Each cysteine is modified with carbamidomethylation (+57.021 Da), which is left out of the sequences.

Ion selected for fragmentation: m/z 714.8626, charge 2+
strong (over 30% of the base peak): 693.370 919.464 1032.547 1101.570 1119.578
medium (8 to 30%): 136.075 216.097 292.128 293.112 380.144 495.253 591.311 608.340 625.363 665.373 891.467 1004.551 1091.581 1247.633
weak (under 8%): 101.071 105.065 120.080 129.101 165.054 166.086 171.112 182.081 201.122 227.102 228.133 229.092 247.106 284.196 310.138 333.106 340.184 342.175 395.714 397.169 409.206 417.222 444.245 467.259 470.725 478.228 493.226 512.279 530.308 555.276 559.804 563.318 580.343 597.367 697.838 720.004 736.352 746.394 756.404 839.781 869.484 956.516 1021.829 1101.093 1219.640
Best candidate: YPRLYPELSQY
Confidence: almost certain, 99%
Other candidates: -
Precursor mass error: +1.5 ppm
Matched intensity: 82%
Backbone bonds with an ion: 8 of 10
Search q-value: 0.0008
Protein: Syntenin-1 (SDCBP, O00560)
Position in protein: 46-56
Precursor neutral mass: 1427.711 Da
Order taken from the database: Y1-R3
Ion assignments: immonium Q 101.07 | immonium Y 136.08 | y1 182.08 | internal-LS 201.12 | internal-SQ 216.10 | internal-PE 227.10 | y2-H2O 292.13 | y2-NH3 293.11 | y2 310.14 | internal-PEL 340.18 | y3-NH3 380.14 | b6^2+ 395.71 | y3 397.17 | b3 417.22 | y4-NH3 493.23 | b4 530.31 | internal-PELSQ 555.28 | a5 665.37 | b5 693.37 | y6 736.35 | internal-PRLYPE 756.40 | a7 891.47 | b7 919.46 | a8 1004.55 | b8 1032.55 | a9 1091.58 | b9-H2O 1101.57 | b9 1119.58 | a10 1219.64 | b10 1247.63

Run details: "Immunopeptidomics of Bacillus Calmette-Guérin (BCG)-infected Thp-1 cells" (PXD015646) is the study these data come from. The sample: organism: Homo sapiens infected with Mycobacterium bovis BCG; strain: THP-1; material: macrophage-like cells (PMA-differentiated); treatment: infection with BCG-GFP; extract: HLA class I-bound peptides (W6/32 immunoprecipitation); fraction: pooled odd HPLC fractions. The peptides under study were measured in the absence of a protease digestion step. Mass spectrometer: Orbitrap Fusion Lumos.